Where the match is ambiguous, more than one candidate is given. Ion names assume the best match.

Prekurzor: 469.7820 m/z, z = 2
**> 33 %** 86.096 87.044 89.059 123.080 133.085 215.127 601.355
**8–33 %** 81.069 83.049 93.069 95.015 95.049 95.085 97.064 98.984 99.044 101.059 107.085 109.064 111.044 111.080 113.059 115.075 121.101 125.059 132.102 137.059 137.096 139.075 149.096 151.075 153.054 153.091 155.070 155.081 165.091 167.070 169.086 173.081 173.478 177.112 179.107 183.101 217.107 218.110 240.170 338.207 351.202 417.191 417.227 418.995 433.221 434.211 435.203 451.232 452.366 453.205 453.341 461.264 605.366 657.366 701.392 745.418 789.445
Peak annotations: y(1) at 132.10, y(6) at 601.36, b(3) at 338.21, b(6) at 605.37, b(8)-H2O at 789.45, prec-NH3²⁺ at 461.26, Imm-L/I at 86.10
Top hit: [Gln->pyro-Glu]-QLLPGITTL [0.85]; alternatively none of these [0.15]
Mods: cyclisation to pyroglutamate on the N-terminus | Chemical formula: C44H75N9O13 | Calculated monoisotopic mass: 937.5484 Da | Bond coverage: 3 of 8 | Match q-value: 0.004 | Order taken from the database: Q1-L3, P4-I6

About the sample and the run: Sample organism: Homo sapiens. Sample conditions: run type: fraction series; strain: SK-N-MC expressing HLA-A*02:01; material: cells; health: Ewing sarcoma; treatment: interferon gamma; dose: 100 IU/mL; time: 24 h; extract: HLA class I peptides (bb7.2 immunoprecipitation); fraction: 9. Proteolytic digestion was not part of the sample preparation. The mass spectrometer used was Orbitrap Fusion, with HCD as the fragmentation method.